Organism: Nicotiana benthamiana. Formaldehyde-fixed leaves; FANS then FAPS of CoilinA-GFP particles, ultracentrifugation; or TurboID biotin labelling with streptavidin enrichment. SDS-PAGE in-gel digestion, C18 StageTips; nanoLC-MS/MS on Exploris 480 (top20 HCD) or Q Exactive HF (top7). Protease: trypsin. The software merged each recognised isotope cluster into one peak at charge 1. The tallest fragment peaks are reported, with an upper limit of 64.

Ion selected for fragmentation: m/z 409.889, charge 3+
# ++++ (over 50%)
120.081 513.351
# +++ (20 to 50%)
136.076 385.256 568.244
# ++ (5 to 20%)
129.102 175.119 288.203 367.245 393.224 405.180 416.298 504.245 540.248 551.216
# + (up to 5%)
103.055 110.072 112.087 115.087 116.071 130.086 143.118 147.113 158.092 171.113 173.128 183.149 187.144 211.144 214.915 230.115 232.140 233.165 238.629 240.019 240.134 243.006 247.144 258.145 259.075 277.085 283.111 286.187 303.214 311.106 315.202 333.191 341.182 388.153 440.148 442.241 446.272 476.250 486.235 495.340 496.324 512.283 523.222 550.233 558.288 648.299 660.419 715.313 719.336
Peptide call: KEM[Oxidation]YFPIRK (low) / KEM[Oxidation]YFPLRK (low)
These differ only by I and L, which have the same mass.
Observed mass: 1226.645 Da
Matched peaks (top candidate): 120.08 = imm. F | 513.35 = y4+ | 568.24 = b4+ | 136.08 = imm. Y | 129.10 = y1-H2O+ | 416.30 = y3+ | 504.25 = b4-CH4SO+ | 540.25 = a4+ | 405.18 = b3+ | 367.25 = internal PIR | 551.22 = b4-NH3+ | 147.11 = y1+ | 388.15 = b3-NH3+ | 303.21 = y2+ | 440.15 = internal EM[Oxidation]Y | 496.32 = y4-NH3+ | 660.42 = y5+ | 311.11 = internal M[Oxidation]Y | 341.18 = b3-CH4SO+ | 130.09 = y1-NH3+ | 277.09 = internal EM[Oxidation] | 112.09 = imm. R-NH3 | 286.19 = y2-NH3+ | 183.15 = internal PI-CO | 259.08 = internal EM[Oxidation]-H2O | 240.13 = b2-H2O+ | 283.11 = internal M[Oxidation]Y-CO | 258.15 = b2+ | 550.23 = b4-H2O+ | 211.14 = internal PI | 495.34 = y4-H2O+ | 715.31 = b5+